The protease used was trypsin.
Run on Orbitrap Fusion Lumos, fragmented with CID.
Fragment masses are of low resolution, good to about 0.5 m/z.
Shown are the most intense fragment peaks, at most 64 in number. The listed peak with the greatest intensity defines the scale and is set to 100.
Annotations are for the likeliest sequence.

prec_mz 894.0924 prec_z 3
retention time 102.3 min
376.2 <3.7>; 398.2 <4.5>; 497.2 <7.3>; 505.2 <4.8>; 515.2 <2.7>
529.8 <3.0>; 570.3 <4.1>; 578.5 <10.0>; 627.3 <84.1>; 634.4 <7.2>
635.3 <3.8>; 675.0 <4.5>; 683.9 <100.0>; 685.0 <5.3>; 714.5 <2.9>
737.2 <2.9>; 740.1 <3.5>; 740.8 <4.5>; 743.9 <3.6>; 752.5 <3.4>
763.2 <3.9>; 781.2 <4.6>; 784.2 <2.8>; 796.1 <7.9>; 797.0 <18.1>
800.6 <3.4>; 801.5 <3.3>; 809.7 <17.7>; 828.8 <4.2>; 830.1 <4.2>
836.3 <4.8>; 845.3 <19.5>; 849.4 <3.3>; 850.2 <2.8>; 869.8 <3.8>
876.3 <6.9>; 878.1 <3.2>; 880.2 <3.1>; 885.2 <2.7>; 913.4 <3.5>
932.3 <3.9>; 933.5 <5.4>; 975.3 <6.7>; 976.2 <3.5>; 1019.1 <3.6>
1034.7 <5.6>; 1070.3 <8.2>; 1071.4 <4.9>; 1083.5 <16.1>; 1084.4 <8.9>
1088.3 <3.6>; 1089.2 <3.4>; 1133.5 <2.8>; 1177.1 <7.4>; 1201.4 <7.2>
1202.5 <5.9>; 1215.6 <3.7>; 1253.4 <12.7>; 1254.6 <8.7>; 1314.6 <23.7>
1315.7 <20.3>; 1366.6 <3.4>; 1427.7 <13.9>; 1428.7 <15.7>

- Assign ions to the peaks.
  683.9: y9(2+)
627.3: y8(2+)
1314.6: b12
1315.7: b12 13C
797.0: y11(2+)
1083.5: y16(2+)
1427.7: b13
1253.4: y8
578.5: y8-H3PO4(2+) or y7(2+)
1254.6: y8 13C
1070.3: b10-H2O
497.2: b5-H2O
1201.4: b11
634.4: y3
1202.5: b11 13C
505.2: y2
635.3: y3 13C
376.2: y1
1019.1: y15(2+)
1366.6: y9
529.8: y7-H3PO4(2+)
714.5: b13(2+)
515.2: b5

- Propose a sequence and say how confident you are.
  #1 [+42.0106]-SAQSVEEDSILIIPT[+79.9663]PDEEEK[+229.1629] (0.99)

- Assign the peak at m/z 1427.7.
  The peak at m/z 1427.7 is b13: the first 13 residues (SAQSVEEDSILII), charge 1+.

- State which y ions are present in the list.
  y1, y2, y3, y8, y9, y11, y15 and y16.